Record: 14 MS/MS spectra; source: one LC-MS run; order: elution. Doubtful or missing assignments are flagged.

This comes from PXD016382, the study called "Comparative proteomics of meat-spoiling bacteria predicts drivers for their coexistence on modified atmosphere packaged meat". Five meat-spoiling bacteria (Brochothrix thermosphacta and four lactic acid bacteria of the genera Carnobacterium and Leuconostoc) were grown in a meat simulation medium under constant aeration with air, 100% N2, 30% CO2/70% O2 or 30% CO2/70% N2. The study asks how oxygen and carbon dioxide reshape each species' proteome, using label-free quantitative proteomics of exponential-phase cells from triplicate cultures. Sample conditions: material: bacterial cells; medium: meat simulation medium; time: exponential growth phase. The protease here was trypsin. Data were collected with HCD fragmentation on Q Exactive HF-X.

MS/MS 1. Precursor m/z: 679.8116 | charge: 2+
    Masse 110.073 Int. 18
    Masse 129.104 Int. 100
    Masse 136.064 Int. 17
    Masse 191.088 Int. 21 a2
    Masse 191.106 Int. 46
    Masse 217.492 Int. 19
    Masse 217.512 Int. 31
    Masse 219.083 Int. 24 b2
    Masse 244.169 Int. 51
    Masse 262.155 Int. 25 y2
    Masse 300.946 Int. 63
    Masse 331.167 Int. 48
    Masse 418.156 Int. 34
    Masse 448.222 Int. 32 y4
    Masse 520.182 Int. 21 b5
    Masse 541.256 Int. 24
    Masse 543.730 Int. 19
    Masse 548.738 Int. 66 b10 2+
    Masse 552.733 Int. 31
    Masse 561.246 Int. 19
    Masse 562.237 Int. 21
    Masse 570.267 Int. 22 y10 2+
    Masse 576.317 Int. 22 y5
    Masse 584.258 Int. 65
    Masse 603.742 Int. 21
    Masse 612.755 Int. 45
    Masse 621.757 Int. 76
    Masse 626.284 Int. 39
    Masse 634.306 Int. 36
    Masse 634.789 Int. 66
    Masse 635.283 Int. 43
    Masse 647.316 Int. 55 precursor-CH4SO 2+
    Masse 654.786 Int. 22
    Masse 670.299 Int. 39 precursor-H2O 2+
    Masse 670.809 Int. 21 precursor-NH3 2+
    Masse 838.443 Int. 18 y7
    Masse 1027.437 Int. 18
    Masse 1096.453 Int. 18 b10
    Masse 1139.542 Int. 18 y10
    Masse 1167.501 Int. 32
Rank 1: M[Oxidation]ADGEYVKGESR selected as M+1 - 0.30; something else - 0.70

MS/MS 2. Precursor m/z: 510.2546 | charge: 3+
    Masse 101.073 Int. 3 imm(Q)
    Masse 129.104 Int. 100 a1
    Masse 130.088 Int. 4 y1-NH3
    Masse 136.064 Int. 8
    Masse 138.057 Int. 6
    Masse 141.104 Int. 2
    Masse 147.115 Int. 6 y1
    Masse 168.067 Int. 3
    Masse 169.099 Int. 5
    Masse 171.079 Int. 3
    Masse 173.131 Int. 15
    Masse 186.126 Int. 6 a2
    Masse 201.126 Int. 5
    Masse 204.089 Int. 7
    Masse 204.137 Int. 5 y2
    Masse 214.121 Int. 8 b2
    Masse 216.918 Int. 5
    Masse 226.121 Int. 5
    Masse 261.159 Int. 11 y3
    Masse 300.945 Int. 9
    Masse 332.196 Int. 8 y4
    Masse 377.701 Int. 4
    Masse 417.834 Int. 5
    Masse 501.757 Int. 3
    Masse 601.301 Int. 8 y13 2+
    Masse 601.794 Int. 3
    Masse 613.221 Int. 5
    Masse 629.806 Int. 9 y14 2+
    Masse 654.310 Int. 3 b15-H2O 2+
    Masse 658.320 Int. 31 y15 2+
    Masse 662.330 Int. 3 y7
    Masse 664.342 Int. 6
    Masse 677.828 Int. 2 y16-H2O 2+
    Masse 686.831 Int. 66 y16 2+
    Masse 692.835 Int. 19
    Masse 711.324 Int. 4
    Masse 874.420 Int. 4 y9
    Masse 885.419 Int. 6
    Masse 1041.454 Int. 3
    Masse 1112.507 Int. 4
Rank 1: [Carbamidomethyl]-VGGGGGGRPDMAQAGGK - 0.75; something else - 0.25

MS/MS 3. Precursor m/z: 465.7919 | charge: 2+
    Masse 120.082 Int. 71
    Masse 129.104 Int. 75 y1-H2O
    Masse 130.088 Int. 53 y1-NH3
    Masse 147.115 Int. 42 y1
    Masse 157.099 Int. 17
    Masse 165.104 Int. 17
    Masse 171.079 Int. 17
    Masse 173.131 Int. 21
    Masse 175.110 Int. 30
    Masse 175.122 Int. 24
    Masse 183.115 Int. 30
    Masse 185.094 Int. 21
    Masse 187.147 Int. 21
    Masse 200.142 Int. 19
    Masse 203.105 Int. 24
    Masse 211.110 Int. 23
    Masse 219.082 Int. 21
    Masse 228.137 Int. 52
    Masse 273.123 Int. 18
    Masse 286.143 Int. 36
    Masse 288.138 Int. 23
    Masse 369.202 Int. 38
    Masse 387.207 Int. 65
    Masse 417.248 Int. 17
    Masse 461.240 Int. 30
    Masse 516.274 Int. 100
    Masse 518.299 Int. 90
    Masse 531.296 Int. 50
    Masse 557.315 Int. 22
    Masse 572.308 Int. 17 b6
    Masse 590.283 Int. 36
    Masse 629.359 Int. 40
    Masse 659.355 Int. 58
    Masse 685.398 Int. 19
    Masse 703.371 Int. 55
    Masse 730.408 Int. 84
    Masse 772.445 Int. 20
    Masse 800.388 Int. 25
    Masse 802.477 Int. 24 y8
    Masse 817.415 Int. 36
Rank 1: KGLTN[Deamidated]GVIK - 0.40; QSKIDVLK - 0.05; something else - 0.55
Another sequence also explains some of the peaks.

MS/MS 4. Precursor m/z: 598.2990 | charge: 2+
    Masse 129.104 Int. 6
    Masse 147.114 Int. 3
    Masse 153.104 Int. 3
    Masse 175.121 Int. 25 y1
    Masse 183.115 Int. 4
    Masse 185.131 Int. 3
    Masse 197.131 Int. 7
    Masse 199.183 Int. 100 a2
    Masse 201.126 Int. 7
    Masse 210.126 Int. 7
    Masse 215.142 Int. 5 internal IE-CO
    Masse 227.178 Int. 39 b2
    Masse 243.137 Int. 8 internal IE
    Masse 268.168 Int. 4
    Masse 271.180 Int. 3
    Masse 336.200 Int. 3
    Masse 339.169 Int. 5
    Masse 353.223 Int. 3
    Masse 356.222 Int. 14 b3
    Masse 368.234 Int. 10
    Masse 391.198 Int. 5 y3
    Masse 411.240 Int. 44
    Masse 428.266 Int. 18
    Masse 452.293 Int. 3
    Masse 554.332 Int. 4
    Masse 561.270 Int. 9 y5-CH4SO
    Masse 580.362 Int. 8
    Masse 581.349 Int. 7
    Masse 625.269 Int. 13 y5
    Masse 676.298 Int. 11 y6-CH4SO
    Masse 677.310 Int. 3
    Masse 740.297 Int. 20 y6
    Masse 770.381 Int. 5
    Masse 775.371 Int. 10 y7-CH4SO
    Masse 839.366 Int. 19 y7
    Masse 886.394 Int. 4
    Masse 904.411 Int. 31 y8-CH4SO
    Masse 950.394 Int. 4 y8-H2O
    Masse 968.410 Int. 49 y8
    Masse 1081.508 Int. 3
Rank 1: LIEVDSM[Oxidation]SER selected as M+1 - 0.99
Matched intensity: 68%

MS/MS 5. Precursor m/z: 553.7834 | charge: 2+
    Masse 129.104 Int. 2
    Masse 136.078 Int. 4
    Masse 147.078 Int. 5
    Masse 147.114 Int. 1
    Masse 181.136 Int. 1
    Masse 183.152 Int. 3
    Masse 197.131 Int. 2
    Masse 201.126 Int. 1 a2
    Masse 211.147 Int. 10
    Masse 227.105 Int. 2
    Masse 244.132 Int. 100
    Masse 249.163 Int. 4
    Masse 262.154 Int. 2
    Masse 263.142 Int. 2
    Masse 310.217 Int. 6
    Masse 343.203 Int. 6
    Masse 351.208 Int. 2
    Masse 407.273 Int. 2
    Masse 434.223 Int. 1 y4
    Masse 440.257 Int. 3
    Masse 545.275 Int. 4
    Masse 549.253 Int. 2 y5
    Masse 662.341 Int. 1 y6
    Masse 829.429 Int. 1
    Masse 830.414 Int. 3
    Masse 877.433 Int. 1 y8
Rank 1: LDNTLDAGMR selected as M+1 - 0.70; something else - 0.30

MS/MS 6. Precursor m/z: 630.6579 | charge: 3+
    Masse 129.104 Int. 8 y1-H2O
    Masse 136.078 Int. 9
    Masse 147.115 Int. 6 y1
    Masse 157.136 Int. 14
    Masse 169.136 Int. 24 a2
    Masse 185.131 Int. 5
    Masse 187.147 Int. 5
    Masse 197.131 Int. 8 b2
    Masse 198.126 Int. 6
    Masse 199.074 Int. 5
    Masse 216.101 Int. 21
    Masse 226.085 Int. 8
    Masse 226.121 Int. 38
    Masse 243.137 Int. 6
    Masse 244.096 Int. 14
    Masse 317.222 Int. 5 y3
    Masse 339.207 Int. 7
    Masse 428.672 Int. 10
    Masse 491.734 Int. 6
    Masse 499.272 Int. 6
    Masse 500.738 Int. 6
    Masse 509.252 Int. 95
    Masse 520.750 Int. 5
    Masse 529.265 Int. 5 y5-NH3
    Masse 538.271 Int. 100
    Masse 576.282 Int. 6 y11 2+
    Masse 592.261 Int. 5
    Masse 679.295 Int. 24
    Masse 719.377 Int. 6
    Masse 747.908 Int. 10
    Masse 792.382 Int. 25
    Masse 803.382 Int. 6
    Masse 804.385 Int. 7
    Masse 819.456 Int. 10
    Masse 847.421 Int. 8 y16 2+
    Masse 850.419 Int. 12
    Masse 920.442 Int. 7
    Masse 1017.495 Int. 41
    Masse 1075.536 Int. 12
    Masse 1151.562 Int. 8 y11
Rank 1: PVSNLDLPHEAGNNDGLK - 0.60; something else - 0.40

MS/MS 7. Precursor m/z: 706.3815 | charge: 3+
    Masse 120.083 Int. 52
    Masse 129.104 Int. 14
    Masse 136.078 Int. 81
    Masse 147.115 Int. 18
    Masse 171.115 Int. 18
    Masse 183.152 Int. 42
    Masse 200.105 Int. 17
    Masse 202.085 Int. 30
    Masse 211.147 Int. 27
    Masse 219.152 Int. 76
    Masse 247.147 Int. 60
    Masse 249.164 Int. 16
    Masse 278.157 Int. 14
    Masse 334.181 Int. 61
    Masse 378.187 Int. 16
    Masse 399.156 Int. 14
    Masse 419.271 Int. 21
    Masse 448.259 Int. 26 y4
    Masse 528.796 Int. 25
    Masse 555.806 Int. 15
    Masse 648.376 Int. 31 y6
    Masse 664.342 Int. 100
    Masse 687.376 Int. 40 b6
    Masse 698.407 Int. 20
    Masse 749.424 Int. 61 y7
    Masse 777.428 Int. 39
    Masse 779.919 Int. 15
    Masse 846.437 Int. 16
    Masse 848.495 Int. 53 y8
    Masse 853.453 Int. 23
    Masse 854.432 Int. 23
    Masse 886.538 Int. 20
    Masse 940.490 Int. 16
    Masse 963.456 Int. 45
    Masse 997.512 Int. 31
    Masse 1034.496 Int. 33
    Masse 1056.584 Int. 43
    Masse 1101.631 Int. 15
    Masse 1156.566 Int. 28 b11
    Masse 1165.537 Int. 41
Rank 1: KETNTLPEN[Deamidated]GAIVTSIVSSR - 0.80; something else - 0.20

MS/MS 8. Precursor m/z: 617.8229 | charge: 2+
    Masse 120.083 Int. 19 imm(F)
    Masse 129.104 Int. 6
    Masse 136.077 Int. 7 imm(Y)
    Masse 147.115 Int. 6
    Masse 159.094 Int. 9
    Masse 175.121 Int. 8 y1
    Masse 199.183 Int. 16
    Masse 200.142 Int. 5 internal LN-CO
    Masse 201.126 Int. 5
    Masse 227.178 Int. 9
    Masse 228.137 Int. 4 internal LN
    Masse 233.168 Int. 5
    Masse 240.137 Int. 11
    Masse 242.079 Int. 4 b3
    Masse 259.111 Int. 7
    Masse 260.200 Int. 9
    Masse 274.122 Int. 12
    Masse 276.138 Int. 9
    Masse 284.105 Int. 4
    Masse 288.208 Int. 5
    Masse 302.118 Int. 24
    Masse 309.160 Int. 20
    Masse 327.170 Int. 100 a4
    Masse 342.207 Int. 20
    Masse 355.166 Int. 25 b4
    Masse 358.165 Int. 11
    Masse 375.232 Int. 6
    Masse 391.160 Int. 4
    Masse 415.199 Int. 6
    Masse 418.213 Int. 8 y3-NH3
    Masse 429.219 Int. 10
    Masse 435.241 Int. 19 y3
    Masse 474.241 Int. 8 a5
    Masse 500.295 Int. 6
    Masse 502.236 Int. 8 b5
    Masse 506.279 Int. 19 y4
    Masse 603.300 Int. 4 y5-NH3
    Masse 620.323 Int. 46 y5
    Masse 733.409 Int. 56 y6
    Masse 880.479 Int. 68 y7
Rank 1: SD[Dehydrated]GLFLNAPYR - 0.55; S[Dehydrated]DGLFLNAPYR - 0.30
Same sequence; the site is what is uncertain.

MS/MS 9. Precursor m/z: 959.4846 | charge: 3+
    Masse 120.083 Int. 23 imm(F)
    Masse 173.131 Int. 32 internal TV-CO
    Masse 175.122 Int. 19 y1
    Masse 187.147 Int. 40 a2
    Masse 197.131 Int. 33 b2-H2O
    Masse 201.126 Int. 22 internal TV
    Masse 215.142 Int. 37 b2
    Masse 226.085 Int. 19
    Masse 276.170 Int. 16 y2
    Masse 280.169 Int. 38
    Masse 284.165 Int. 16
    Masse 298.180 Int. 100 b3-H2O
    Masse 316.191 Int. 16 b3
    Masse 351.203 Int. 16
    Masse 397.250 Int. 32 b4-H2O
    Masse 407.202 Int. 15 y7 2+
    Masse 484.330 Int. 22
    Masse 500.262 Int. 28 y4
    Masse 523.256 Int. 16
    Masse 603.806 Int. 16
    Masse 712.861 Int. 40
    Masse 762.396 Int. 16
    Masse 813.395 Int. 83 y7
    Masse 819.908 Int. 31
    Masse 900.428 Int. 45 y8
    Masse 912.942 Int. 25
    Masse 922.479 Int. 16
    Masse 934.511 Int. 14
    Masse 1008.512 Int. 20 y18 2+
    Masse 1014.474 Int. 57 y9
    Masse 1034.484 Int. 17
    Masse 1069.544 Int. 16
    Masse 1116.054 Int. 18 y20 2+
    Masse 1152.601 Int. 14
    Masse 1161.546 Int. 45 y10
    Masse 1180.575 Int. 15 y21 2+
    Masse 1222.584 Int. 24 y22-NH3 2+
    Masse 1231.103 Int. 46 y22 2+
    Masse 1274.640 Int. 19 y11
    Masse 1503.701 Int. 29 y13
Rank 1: LTTVTENTTIAQVNDLFNSPSESHTR selected as M+1 - 0.99
Matched intensity: 71%

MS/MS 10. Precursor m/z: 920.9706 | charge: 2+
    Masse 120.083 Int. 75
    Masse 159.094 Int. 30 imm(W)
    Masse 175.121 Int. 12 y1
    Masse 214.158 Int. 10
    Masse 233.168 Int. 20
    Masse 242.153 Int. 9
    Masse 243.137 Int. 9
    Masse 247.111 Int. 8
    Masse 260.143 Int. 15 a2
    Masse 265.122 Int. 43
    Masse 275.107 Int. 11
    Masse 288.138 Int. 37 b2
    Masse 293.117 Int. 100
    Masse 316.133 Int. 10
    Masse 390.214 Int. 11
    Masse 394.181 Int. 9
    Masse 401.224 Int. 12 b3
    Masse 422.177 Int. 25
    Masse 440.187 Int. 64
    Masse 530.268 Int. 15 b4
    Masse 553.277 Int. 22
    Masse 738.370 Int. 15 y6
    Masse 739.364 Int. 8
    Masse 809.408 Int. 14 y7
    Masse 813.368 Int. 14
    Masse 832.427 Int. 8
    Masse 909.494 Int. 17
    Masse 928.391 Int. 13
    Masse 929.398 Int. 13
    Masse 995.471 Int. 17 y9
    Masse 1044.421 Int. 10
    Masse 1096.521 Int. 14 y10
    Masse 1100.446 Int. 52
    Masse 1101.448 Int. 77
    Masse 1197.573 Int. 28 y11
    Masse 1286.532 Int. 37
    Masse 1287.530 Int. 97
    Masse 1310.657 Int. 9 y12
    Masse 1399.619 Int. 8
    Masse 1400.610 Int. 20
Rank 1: TWLEITTGEAPYMATR selected as M+1 - 0.99
Matched intensity: 21%

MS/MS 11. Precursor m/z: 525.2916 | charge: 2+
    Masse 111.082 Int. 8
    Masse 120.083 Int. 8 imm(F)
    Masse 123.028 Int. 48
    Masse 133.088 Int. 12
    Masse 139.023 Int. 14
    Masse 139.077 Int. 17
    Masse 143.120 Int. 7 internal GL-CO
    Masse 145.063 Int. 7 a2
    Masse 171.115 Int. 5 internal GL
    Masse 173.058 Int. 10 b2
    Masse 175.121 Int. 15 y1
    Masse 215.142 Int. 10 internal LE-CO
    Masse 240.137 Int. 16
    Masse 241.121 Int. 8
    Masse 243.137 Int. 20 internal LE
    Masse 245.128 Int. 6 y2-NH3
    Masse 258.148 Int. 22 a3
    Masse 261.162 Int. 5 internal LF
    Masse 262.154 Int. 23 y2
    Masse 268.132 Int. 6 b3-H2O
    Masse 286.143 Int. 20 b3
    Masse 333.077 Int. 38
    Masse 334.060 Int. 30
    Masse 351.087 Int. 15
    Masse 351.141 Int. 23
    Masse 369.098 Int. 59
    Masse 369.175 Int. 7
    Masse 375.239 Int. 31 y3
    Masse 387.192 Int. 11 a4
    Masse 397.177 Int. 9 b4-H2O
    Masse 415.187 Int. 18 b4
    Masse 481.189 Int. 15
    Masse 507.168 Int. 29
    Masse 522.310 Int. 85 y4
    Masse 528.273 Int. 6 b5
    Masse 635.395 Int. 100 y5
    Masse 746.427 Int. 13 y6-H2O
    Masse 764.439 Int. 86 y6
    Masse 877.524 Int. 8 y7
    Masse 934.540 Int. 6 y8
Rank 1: N[Deamidated]GLELFISR - 0.99
Error: +12.7 ppm
Matched intensity: 61%

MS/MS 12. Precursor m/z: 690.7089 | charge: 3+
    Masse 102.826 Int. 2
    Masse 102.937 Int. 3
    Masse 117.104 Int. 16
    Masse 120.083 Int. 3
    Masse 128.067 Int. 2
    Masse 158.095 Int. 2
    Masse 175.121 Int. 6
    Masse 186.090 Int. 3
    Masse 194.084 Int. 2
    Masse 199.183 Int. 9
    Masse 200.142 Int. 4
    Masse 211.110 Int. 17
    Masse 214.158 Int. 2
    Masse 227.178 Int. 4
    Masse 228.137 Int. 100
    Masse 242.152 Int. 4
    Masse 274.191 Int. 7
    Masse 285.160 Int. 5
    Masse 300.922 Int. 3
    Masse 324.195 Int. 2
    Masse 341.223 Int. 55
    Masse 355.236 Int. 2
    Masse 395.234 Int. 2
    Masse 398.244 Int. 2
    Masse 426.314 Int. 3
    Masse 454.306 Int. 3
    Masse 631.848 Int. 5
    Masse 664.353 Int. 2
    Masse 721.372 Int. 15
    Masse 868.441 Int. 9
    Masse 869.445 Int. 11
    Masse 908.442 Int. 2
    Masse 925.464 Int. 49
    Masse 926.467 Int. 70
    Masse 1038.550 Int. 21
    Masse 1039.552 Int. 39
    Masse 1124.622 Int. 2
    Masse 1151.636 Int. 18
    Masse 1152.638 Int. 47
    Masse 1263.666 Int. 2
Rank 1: no peptide assigned

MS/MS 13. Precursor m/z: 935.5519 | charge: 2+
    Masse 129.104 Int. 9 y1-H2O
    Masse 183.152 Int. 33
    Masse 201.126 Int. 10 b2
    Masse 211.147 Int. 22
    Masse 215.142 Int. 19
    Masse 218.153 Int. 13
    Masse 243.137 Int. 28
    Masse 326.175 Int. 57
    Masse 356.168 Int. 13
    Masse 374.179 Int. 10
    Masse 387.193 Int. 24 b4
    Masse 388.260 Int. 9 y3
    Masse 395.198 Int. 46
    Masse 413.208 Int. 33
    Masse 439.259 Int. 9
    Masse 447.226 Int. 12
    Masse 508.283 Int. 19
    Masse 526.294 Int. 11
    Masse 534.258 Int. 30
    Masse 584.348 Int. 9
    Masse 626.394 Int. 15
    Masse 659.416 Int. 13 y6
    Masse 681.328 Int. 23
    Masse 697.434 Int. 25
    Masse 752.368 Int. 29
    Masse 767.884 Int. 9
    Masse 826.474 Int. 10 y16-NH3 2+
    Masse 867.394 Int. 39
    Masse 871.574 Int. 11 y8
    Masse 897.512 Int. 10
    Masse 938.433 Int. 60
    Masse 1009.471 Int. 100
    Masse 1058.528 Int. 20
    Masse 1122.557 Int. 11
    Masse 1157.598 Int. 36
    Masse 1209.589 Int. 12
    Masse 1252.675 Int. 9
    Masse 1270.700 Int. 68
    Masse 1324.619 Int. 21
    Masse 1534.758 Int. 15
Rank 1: LSADLVDGQVVISAIIQK selected as M+1 - 0.75; something else - 0.25

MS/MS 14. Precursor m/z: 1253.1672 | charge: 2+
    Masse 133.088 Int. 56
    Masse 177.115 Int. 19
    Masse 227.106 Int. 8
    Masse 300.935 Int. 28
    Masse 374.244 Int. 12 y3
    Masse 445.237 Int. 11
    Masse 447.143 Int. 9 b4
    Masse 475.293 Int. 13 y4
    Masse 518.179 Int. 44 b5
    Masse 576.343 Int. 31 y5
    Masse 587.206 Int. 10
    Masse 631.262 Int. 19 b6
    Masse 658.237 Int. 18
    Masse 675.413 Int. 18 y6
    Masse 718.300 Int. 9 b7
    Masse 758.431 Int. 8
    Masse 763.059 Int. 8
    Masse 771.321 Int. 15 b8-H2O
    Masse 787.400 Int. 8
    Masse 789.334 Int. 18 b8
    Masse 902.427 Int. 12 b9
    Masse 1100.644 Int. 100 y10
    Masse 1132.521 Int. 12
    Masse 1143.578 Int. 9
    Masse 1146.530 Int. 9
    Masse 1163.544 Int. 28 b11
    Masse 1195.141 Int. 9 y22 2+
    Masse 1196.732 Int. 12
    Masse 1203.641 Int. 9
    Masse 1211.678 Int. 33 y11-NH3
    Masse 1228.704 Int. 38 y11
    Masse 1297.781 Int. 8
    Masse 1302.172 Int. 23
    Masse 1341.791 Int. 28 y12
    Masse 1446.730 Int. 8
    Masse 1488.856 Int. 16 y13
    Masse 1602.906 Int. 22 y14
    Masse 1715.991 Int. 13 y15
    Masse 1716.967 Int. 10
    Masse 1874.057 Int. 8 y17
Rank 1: DESDAISALNFIQPSQIVTTNIK selected as M+1 - 0.99
Matched intensity: 64%